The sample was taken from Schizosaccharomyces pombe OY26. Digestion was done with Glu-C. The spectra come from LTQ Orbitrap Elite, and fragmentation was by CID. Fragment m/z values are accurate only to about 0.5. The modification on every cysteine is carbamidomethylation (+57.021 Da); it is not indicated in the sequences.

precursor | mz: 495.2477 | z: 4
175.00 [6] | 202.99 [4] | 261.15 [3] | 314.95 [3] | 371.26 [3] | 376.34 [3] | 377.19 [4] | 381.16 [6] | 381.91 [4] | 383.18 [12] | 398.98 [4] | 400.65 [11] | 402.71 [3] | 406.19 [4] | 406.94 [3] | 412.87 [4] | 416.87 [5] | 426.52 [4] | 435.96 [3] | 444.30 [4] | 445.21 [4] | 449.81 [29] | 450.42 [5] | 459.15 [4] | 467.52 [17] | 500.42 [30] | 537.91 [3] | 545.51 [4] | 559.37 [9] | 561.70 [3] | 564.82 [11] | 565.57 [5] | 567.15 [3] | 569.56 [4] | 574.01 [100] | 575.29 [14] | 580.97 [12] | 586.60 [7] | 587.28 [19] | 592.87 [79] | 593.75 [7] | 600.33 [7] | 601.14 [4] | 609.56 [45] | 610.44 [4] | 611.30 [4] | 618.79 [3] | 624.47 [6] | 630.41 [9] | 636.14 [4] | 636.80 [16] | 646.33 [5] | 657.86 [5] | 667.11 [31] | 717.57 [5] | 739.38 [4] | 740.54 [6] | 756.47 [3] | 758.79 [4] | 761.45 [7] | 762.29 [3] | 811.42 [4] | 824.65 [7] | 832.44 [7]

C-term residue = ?
Glutamate, symbol E.

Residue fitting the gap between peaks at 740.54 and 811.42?
For a gap of 70.88, the match is alanine (A), with residue mass 71.04.

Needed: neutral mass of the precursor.
Taking the proton mass 1.00728 off the m/z and then multiplying by 4 gives 1976.962 Da.

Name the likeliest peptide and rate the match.
AMKITTDAFTSAGERHIE
How sure: high, 99%

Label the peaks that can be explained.
y_2 +IE 261.15; y_6 740.54; y_7 +A 811.42; y_8 2+ +S 449.81; y_9 2+ +T 500.42; y_10 2+ +F 574.01; y_10 3+ 383.18; y_11 2+ +A 609.56; y_12 2+ +D 667.11; y_16 3+ 592.87; y_17 3+ +M 636.80; b_2 +AM 202.99; b_4 +KI 444.30; b_6 +TT 646.33; b_7 +D 761.45; b_8 +A 832.44; y_10-H2O 2+ 564.82; b_11-H2O 2+ 575.29; b_7 13C 762.29